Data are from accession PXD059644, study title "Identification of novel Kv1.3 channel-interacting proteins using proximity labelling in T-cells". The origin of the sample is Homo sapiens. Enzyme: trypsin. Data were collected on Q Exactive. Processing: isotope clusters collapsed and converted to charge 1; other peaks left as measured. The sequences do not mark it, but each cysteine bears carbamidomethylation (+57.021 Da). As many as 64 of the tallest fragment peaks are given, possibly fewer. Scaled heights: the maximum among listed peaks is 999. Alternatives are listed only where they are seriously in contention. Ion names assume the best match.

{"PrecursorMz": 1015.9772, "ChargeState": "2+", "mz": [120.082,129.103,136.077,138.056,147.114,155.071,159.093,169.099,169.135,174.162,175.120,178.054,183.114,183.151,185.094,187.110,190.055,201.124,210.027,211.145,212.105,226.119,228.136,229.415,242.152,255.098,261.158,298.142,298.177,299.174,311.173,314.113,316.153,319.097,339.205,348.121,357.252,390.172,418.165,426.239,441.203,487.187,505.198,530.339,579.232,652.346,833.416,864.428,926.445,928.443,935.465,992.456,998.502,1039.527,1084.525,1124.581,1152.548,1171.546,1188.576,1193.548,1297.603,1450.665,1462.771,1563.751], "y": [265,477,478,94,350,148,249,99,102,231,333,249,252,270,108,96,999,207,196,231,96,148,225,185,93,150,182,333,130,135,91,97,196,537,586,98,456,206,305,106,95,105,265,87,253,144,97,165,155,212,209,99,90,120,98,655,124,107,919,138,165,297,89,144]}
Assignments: y1 +K (147.11), y2 +N (261.16), y8 (992.46), y10 +PV (1188.58), b1 +[Acetyl]-M[Oxidation] (190.06), b2 +E (319.10), b3 +V (418.17), b4 +S (505.20), b9 (1039.53), y1-H2O (129.10), y10-CH4SO (1124.58), y10-NH3 (1171.55), y13-CH4SO (1462.77), b2-CH4SO (255.10), b4-CH4SO (441.20), b4-H2O (487.19), a3 (390.17), internal EVS-H2O (298.14), internal SPL (298.18), internal PVN (311.17), internal EVS (316.15), internal PLQ (339.21), internal SPLQ (426.24)
Plausible peptides:
#1 [Acetyl]-M[Oxidation]EVSPLQPVNENM[Oxidation]QVNK - 99%
Mods: acetylation on the N-terminus, oxidation on M1 and oxidation on M13; Formula: C84H139N23O31S2; Backbone bonds with an ion: 8 of 16; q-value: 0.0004; Protein match: DNA topoisomerase 2-alpha (TOP2A, P11388); Location: 1-17; Taxon: Homo sapiens; Observed mass: 2029.940 Da; Residues whose order the peaks leave open: P5-Q7, P8-V9, N10-V15